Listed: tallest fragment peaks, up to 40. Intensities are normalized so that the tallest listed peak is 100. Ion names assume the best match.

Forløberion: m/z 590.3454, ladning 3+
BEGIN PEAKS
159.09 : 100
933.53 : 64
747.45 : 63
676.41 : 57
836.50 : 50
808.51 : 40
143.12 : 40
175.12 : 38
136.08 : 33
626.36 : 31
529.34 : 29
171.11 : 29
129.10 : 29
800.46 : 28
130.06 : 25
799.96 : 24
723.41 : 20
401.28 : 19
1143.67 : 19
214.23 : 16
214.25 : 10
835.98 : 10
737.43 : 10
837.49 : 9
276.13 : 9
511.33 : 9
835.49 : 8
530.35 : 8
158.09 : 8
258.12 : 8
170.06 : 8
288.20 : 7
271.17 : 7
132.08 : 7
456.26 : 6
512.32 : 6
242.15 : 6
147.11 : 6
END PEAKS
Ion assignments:
m/z 143.12: a2
m/z 158.09: y1-NH3
m/z 159.09: immonium W
m/z 171.11: b2
m/z 175.12: y1
m/z 242.15: b3
m/z 258.12: internal WA
m/z 271.17: y2-NH3
m/z 276.13: internal FQ
m/z 288.20: y2
m/z 401.28: y3
m/z 456.26: internal ALRD
m/z 511.33: b5
m/z 512.32: y4-NH3
m/z 529.34: y4
m/z 626.36: b6
m/z 676.41: y5
m/z 723.41: b7
m/z 747.45: y6
m/z 799.96: y13++
m/z 800.46: y13++ M+1
m/z 808.51: a8
m/z 835.49: y14++
m/z 836.50: b8
m/z 933.53: y7
m/z 1143.67: y9
Top candidate: VAALRDPIWAFQLLR (almost certain)
Modifications: none
Molecular formula: C84H133N23O19
Calculated monoisotopic mass: 1768.0148 Da
Mass error: -0.2 ppm
Taxon: Dreissena polymorpha

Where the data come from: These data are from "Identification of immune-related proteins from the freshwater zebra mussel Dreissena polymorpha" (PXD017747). The sample material stems from Dreissena polymorpha. The protease here was trypsin. Mass spectrometer: Q Exactive HF.